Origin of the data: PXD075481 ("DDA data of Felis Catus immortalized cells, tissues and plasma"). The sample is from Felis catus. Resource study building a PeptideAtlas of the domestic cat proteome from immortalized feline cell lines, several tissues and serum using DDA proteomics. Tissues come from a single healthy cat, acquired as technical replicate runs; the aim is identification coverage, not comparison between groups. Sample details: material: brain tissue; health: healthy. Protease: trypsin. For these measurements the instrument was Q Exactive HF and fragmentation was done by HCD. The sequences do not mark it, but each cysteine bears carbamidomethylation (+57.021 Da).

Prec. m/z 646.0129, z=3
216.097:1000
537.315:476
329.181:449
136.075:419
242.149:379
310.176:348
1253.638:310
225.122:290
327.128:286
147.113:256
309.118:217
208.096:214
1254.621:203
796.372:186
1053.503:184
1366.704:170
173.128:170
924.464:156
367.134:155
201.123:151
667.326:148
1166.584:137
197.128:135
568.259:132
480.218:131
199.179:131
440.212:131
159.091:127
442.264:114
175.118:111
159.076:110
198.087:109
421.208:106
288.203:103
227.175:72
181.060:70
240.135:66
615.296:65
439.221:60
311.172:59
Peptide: LQSQLLSLEKEVEEYK
Probability: 50%
Other candidates: LQSQLLSIEKEVEEYK (50%)
The sequence fits with Ile and with Leu.
Matched peaks, assuming the first:
ion	m/z
y1+	147.113
y2+	310.176
y3+	439.221
y4+	568.259
y5+	667.326
y6+	796.372
y7+	924.464
y8+	1053.503
y9+	1166.584
y10+	1253.638
y11+	1366.704
b2+	242.149
b3+	329.181
y3-H2O+	421.208
b2-NH3+	225.122
b3-H2O+	311.172
b4-NH3+	440.212
int LS-CO	173.128
int QS-H2O	198.087
int LL-CO	199.179
int LS	201.123
int QS	216.097
int LL	227.175
int SQLL	442.264
imm. Y	136.075